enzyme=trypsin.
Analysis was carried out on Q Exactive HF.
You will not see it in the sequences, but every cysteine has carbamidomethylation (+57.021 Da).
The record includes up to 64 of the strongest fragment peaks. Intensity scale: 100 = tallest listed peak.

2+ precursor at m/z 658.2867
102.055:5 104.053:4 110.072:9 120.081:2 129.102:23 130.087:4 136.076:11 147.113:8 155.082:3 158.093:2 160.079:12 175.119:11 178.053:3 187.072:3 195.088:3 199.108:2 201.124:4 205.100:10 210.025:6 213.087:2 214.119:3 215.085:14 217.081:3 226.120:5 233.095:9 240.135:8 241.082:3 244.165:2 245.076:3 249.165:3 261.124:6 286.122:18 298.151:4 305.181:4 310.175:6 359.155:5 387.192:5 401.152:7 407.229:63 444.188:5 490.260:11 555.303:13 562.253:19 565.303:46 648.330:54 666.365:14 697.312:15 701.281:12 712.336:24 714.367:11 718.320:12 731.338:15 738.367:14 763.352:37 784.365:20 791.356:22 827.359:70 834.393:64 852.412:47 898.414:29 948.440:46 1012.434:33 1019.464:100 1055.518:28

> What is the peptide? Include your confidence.
#1 MTANADGTM(ox)PYK | confident

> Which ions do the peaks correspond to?
147.113 y1
310.175 y2
407.229 y3
712.336 y6
827.359 y7
1012.434 y9
233.095 b2
129.102 y1-H2O
130.087 y1-NH3
648.330 y6-CH4SO
948.440 y9-CH4SO
215.085 b2-H2O
286.122 b3-H2O
401.152 b4-NH3
205.100 a2
104.053 Imm-M
136.076 Imm-Y

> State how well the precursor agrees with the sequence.
Calculated m/z 658.2865 implies an error of +0.3 ppm.

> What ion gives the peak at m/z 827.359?
What appears at m/z 827.359 is y7, namely the last 7 residues (DGTMPYK), charge 1+.

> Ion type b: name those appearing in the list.
b2.